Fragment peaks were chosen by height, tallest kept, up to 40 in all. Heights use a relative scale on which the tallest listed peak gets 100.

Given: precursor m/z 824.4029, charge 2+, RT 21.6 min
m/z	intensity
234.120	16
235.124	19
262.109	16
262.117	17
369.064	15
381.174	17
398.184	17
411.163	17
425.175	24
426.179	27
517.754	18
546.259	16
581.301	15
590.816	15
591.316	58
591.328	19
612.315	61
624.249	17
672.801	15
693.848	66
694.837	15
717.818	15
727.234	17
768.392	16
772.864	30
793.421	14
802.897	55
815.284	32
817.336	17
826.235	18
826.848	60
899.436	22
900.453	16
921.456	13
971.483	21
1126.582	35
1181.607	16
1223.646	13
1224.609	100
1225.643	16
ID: NFYPGVAEHKDISK[Carbamyl] (confidence 25%); NFYPGVAEHK[Carbamyl]DISK (confidence 15%); something else (confidence 60%)
The site of the modification is ambiguous.
Precursor neutral mass: 1646.791 Da
Ion assignments for the first candidate: 693.848: y12++, 612.315: y11++, 1126.582: y10, 425.175: b3, 899.436: y7, 262.117: b2, 234.120: a2, 1223.646: y11

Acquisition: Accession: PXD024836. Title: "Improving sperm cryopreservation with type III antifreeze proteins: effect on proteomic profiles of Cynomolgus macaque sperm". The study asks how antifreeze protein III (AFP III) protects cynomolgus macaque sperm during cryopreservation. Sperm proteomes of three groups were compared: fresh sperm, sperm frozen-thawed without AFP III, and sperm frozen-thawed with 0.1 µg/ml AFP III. Sample conditions: organism: Macaca fascicularis; material: sperm. Proteins were digested with trypsin. The measurements were made on timsTOF Pro.